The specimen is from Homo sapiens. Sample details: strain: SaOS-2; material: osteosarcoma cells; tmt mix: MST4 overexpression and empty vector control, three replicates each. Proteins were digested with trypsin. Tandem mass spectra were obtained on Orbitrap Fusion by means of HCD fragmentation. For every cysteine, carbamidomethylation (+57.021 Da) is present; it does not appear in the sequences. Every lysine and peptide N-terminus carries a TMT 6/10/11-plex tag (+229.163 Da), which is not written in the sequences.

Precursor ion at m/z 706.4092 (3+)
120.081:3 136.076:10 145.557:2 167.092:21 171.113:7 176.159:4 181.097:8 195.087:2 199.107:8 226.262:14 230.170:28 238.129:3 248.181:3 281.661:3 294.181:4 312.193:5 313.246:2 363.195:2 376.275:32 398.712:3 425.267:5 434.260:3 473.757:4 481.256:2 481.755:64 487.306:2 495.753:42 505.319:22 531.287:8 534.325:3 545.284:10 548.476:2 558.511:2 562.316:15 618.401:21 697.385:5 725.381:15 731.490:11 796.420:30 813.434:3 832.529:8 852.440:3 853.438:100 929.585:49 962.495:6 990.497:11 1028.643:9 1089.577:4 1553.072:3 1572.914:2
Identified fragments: {"y1": 376.275, "y2": 505.319, "y3": 618.401, "y4": 731.490, "y5": 832.529, "y6": 929.585, "y7": 1028.643, "b2": 434.260, "b3": 562.316, "b4": 725.381, "b5": 796.420, "b6": 853.438, "b7": 990.497, "b7++": 495.753, "b8": 1089.577, "b8++": 545.284, "y2-H2O": 487.306, "a3": 534.325, "a4": 697.385, "internal GH-CO": 167.092, "internal PT-CO": 171.113, "internal PT-H2O": 181.097, "internal GH": 195.087, "internal PT": 199.107, "internal PTI-H2O": 294.181, "internal PTI": 312.193, "imm. F": 120.081, "imm. Y": 136.076, "whole tag": 230.170}
Candidate: FGQYAGHVVPTILEK
Est. probability: 0.99
Could also be: n/a
Mods: only the fixed ones
Formula: C94[13C]8H159N21[15N]2O25
Calculated monoisotopic mass: 2116.2087 Da
Precursor error: -1.4 ppm
Intensity explained: 78%
Cleavages seen: 13 of 14
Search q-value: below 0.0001
Residues whose order the peaks leave open: F1-G2